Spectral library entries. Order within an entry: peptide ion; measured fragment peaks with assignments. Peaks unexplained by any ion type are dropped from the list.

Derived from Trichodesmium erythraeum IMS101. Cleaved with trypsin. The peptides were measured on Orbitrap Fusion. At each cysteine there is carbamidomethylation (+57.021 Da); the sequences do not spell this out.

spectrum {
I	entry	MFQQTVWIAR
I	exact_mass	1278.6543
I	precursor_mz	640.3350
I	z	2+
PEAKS
• 246.163 0.182 (y(2))
• 279.116 0.156 (b(2))
• 359.240 0.352 (y(3))
• 407.168 0.150 (b(3))
• 545.314 0.699 (y(4))
• 644.371 0.398 (y(5))
• 745.417 0.922 (y(6))
• 855.461 0.165 (y(7)-H2O)
• 856.468 0.245 (y(7)-NH3)
• 873.504 1.000 (y(7))
• 983.513 0.093 (y(8)-H2O)
}
Posterior probability: 99%

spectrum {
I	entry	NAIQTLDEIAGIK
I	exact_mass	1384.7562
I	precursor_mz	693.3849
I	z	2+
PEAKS
• 186.081 0.918 (b(2))
• 282.149 0.276 (b(3)-NH3)
• 299.180 1.000 (b(3))
• 300.195 0.113 (y(3)-NH3)
• 317.229 0.326 (y(3))
• 501.345 0.310 (y(5))
• 630.378 0.374 (y(6))
• 745.403 0.801 (y(7))
• 1052.552 0.222 (b(10)-NH3)
• 1070.536 0.751 (y(10)-NH3)
• 1087.605 0.660 (y(10))
• 1200.695 0.231 (y(11))
}
Posterior probability: 99%